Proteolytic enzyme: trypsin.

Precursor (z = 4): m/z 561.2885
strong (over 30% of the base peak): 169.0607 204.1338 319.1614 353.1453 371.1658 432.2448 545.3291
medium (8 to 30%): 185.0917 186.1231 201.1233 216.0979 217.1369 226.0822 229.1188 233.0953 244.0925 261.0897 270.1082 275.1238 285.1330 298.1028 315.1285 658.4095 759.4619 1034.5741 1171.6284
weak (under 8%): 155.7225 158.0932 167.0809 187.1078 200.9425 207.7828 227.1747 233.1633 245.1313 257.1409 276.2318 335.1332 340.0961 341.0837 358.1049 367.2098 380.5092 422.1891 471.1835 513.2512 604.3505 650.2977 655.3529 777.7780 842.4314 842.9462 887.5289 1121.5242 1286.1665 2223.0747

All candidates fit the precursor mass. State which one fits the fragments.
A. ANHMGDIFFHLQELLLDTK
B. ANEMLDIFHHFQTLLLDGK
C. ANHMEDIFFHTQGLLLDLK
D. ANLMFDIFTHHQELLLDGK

B, which is ANEMLDIFHHFQTLLLDGK. The b and y ions that match come to 0 for A, 11 for B, 0 for C and 5 for D.

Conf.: 99%
Ions assigned: 204.1338 (y2), 545.3291 (y5), 432.2448 (y4), 319.1614 (y3), 169.0607 (b2-NH3), 298.1028 (b3-NH3), 1171.6284 (y10), 1034.5741 (y9), 285.1330 (int. FH), 217.1369 (int. ML-CO), 244.0925 (int. NE), 658.4095 (y6), 186.1231 (y2-H2O), 229.1188 (int. LD), 216.0979 (int. NE-CO), 201.1233 (int. LD-CO), 233.0953 (int. EM-CO), 759.4619 (y7), 275.1238 (int. HH), 315.1285 (b3), 261.0897 (int. EM), 226.0822 (int. NE-H2O), 842.4314 (y14(2+)), 227.1747 (int. LL), 158.0932 (a2), 187.1078 (y2-NH3), 887.5289 (y8), 257.1409 (int. FH-CO), 422.1891 (int. FHH), 245.1313 (int. ML)